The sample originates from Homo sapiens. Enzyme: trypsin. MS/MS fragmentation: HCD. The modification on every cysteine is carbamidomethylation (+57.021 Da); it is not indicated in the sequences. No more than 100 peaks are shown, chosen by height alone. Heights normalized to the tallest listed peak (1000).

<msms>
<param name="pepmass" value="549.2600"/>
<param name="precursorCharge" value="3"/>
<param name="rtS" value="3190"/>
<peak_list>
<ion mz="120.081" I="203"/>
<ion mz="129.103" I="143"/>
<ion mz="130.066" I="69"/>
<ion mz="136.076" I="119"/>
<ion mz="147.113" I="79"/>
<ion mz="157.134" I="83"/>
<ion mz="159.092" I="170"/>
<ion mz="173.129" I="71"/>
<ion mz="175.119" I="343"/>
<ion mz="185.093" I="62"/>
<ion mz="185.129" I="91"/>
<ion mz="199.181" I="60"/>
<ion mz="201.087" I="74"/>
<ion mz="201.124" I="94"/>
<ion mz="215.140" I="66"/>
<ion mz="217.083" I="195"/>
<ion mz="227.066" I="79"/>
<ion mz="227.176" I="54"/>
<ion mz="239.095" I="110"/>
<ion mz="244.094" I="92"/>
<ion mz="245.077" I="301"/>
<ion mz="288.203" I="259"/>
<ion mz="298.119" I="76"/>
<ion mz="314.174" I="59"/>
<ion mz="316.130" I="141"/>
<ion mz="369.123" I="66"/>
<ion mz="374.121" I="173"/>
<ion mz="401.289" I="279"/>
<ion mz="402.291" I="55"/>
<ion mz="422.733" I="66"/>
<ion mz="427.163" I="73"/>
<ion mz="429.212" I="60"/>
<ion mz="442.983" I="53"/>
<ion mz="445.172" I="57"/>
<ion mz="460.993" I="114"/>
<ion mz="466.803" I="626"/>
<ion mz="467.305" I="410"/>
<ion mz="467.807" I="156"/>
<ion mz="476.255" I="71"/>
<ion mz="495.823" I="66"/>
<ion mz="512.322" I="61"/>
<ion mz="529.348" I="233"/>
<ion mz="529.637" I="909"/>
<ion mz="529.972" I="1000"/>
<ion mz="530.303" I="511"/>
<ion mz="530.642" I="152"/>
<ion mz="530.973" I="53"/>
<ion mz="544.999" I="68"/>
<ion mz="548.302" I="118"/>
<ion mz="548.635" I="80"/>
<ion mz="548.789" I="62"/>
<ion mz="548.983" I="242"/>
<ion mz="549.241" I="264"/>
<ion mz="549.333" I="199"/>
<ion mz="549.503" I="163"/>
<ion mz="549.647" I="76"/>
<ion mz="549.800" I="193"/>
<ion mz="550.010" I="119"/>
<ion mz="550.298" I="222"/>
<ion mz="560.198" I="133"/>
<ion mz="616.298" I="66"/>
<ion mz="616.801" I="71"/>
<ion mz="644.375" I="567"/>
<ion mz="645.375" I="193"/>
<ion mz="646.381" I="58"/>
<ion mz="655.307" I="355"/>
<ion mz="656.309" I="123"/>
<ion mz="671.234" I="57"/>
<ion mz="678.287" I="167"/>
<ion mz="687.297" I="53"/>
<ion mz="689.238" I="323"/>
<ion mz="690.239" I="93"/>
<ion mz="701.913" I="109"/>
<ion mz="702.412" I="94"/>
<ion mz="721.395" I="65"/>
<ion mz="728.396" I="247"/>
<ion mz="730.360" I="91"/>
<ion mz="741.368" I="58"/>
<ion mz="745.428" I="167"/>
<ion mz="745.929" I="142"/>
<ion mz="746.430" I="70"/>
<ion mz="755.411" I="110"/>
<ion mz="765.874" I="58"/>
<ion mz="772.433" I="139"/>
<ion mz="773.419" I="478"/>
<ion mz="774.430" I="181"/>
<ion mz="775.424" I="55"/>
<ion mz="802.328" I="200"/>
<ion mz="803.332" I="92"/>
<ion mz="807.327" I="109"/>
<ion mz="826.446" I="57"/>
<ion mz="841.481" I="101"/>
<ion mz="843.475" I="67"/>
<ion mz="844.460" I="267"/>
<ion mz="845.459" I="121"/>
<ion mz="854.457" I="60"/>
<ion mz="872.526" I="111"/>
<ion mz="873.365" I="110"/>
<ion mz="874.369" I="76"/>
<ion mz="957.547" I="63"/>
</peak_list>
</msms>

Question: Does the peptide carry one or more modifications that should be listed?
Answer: Yes. To be listed: deamidation on Q8.

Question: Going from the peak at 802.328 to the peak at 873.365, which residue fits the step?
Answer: The peaks are 71.037 apart, matching alanine (A) with residue mass 71.037.

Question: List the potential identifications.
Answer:
#1 DEEWELAQ(deam)DQLIR	probable

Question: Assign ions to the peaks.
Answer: [(159.092, "imm W"), (175.119, "y1"), (217.083, "a2"), (227.066, "b2-18"), (245.077, "b2"), (288.203, "y2"), (314.174, "internal ELA"), (374.121, "b3"), (401.289, "y3"), (402.291, "y3 isotope"), (422.733, "y7^2+"), (427.163, "internal EEW-18"), (429.212, "internal WEL"), (445.172, "internal EEW"), (512.322, "y4-17"), (529.348, "y4"), (560.198, "b4"), (644.375, "y5"), (645.375, "y5 isotope"), (646.381, "y5 2nd isotope"), (671.234, "b5-18"), (689.238, "b5"), (690.239, "b5 isotope"), (755.411, "y6-18"), (765.874, "y12^2+"), (773.419, "y6"), (802.328, "b6"), (803.332, "b6 isotope"), (826.446, "y7-18"), (844.460, "y7"), (845.459, "y7 isotope"), (873.365, "b7"), (874.369, "b7 isotope"), (957.547, "y8")]